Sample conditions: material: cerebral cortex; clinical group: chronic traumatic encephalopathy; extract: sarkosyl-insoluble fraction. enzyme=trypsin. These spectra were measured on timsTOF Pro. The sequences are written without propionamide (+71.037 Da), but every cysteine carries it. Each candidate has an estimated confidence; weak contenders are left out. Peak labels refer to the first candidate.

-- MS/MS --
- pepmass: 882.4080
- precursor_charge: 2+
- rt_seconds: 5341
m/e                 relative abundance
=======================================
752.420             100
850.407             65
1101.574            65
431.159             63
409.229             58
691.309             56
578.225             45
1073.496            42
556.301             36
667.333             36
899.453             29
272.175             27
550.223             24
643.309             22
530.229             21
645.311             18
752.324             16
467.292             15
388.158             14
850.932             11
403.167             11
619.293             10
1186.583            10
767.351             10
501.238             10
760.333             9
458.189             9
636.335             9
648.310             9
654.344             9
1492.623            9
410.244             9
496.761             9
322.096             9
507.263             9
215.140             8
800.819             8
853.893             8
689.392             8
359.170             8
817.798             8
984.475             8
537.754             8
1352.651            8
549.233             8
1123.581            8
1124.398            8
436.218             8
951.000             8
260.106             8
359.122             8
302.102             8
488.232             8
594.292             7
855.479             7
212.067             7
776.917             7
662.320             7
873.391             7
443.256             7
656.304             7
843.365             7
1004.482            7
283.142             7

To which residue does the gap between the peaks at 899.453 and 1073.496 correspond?
The gap comes to 174.043. The residue that fits is cysteine (C) with propionamide, residue mass 174.046.

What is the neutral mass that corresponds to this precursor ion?
1762.801 Da; that is (m/z − 1.00728) times 2.

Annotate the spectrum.
272.175 is y2 +PR, 409.229 is y3 +H, 556.301 is y4 +F, 752.420 is y6 +PV, 899.453 is y7 +M[Oxidation], 1073.496 is y8 +C, 1186.583 is y9 +L, 667.333 is y10++ +F, 431.159 is b4, 578.225 is b5 +F, 691.309 is b6 +L, 1492.623 is b12, 850.407 is parent-CH4SO++, 873.391 is parent-H2O++

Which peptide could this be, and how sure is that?
[Gln->pyro-Glu]-QGFDFLCM[Oxidation]PVFHPR (confidence 99%)

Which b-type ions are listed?
b4, b5, b6 and b12.

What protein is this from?
Protein arginine N-methyltransferase 5 (PRMT5, O14744), residues 36 to 49.

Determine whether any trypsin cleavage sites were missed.
Missed cleavages: none.